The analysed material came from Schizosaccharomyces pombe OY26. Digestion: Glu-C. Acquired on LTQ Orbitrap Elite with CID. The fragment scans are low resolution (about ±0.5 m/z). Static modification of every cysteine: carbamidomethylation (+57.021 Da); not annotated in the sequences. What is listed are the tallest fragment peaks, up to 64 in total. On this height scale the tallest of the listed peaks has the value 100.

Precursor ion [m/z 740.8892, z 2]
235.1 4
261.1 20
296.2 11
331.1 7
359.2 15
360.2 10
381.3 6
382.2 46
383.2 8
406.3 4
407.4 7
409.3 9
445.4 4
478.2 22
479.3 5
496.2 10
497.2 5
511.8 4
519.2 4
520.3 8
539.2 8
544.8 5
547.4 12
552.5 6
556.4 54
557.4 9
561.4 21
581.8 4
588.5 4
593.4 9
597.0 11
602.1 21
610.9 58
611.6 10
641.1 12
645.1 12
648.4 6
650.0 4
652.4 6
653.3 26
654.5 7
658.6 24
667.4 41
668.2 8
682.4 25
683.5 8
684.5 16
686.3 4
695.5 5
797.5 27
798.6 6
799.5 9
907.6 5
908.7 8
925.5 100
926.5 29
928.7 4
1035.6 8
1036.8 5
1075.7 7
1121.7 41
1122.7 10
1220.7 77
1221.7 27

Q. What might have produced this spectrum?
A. GGYKYLDQPVVLE
Posterior probability: 99%

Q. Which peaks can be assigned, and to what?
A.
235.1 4 unassigned
261.1 20 y2+
296.2 11 unassigned
331.1 7 unassigned
359.2 15 unassigned
360.2 10 unassigned
381.3 6 unassigned
382.2 46 unassigned
383.2 8 unassigned
406.3 4 b4+
407.4 7 unassigned
409.3 9 unassigned
445.4 4 unassigned
478.2 22 unassigned
479.3 5 unassigned
496.2 10 unassigned
497.2 5 unassigned
511.8 4 unassigned
519.2 4 unassigned
520.3 8 unassigned
539.2 8 unassigned
544.8 5 unassigned
547.4 12 unassigned
552.5 6 unassigned
556.4 54 y5+
557.4 9 y5+ iso1
561.4 21 b10++
581.8 4 unassigned
588.5 4 unassigned
593.4 9 y10-H2O++
597.0 11 unassigned
602.1 21 unassigned
610.9 58 b11++
611.6 10 unassigned
641.1 12 unassigned
645.1 12 unassigned
648.4 6 unassigned
650.0 4 unassigned
652.4 6 unassigned
653.3 26 unassigned
654.5 7 unassigned
658.6 24 unassigned
667.4 41 b12++ or y6-NH3+
668.2 8 unassigned
682.4 25 b6+
683.5 8 b6+ iso1
684.5 16 y6+
686.3 4 unassigned
695.5 5 unassigned
797.5 27 b7+
798.6 6 b7+ iso1
799.5 9 y7+
907.6 5 b8-H2O+
908.7 8 unassigned
925.5 100 b8+
926.5 29 b8+ iso1
928.7 4 unassigned
1035.6 8 unassigned
1036.8 5 unassigned
1075.7 7 y9+
1121.7 41 b10+
1122.7 10 b10+ iso1
1220.7 77 b11+
1221.7 27 b11+ iso1

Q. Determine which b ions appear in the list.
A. b4, b6, b7, b8, b10 and b11.

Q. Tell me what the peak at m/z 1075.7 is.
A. It is y9+ at m/z 1075.7: the last 9 residues (YLDQPVVLE), charge 1+.